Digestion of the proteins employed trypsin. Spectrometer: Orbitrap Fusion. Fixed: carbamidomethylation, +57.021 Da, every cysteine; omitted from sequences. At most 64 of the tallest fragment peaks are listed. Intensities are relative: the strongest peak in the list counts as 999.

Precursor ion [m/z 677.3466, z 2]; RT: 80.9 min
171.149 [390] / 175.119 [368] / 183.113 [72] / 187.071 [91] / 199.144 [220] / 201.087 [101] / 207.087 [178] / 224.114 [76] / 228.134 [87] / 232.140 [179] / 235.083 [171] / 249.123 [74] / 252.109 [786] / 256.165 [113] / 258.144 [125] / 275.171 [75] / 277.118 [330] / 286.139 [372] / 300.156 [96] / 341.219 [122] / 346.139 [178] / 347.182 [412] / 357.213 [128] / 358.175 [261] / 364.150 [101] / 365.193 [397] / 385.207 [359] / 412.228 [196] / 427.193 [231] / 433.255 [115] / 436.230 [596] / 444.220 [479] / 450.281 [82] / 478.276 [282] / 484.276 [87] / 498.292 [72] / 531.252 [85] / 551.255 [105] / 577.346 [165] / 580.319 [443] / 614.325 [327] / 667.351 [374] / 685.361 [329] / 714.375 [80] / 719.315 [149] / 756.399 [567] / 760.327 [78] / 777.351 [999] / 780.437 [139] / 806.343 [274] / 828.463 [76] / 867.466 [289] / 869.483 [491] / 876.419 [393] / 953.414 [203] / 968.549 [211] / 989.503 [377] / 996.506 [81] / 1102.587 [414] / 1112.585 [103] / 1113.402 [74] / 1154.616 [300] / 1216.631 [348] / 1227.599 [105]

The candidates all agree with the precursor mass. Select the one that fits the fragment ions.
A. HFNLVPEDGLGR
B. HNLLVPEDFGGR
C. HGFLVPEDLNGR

B, that is, HNLLVPEDFGGR. b and y ion matches: 3 for A, 13 for B and 4 for C.

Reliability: 99%
Peak annotations: 175.119 = y1 | 232.140 = y2 | 436.230 = y4 | 551.255 = y5 | 777.351 = y7 | 876.419 = y8 | 989.503 = y9 | 1102.587 = y10 | 1216.631 = y11 | 252.109 = b2 | 365.193 = b3 | 478.276 = b4 | 577.346 = b5 | 760.327 = y7-NH3 | 235.083 = b2-NH3 | 347.182 = b3-H2O | 224.114 = a2 | 450.281 = a4 | 341.219 = int(NLL)
Probable second peptide in the scan: VVGEVIAAGIPGDR (2+, m/z 676.88): 199.144 = b2 | 256.165 = b3 | 385.207 = b4 | 444.220 = y4 | 484.276 = b5 | 614.325 = y6 | 685.361 = y7 | 756.399 = y8 | 869.483 = y9 | 968.549 = y10 | 1154.616 = y12